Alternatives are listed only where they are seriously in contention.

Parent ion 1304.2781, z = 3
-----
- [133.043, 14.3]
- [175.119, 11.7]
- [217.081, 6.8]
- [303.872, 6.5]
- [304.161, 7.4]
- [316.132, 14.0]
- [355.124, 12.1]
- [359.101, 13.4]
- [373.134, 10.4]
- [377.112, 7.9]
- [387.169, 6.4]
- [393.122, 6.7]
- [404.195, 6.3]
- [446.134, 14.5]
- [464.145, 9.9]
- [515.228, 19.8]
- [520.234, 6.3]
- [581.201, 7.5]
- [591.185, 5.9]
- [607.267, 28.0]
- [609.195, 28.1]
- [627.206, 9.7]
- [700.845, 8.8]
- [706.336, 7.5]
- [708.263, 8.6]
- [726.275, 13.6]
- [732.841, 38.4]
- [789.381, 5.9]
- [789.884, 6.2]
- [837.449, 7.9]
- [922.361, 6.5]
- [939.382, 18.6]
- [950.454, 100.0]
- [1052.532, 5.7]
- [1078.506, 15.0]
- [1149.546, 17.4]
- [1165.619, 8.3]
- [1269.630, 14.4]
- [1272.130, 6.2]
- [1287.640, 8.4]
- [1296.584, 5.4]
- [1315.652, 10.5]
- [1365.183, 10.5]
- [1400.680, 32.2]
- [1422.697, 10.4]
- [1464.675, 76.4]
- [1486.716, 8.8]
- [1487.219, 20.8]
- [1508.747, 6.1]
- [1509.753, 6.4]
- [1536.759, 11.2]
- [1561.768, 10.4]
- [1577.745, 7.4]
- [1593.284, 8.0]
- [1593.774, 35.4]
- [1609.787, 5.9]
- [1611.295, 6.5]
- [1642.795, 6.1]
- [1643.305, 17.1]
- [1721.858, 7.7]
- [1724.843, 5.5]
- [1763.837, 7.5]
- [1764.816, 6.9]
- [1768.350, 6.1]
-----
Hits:
1. DTC[Carbamidomethyl]SYVNVEDVSGAISHLSLGEIPAM[Oxidation]AQPFVSSEER	99%
Modifications: carbamidomethylation on C3 and oxidation on M26; Monoisotopic mass: 3909.8037 Da; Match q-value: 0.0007; Protein: Isoform GN-1 of Glycogenin-1 (GYG1, P46976-2); Position in protein: 269-304; Protein's organism: Homo sapiens; Neutral mass: 3909.812 Da
Annotated peaks:
950.454  y8
1464.675  y13
732.841  y13++
1400.680  y13-CH4SO
609.195  b5-H2O
607.267  y5
1487.219  y28++ iso1
515.228  internal-PAM[Oxidation]AQ
939.382  b8
1149.546  y10
1643.305  y31++ iso1
1078.506  y9
446.134  b4-H2O
133.043  C(cam) immonium
316.132  internal-PAM[Oxidation]
726.275  b6
359.101  b3-H2O
175.119  y1
464.145  b4
627.206  b5
700.845  y13-CH4SO++
1486.716  y28++
708.263  b6-H2O
1593.284  y30++
377.112  b3
1763.837  y16
706.336  y6
1577.745  y14
304.161  y2
217.081  b2
922.361  b8-NH3
387.169  internal-PAM[Oxidation]A
520.234  y4
789.884  y14++ iso1
1642.795  y31++
789.381  y14++
1296.584  y11

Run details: The biological material was derived from Homo sapiens. Sample conditions: material: right atrium biopsy; clinical group: mitral valve regurgitation; fraction: 1. Digestion was done with trypsin. Fragment spectra were generated by HCD and measured on Q Exactive.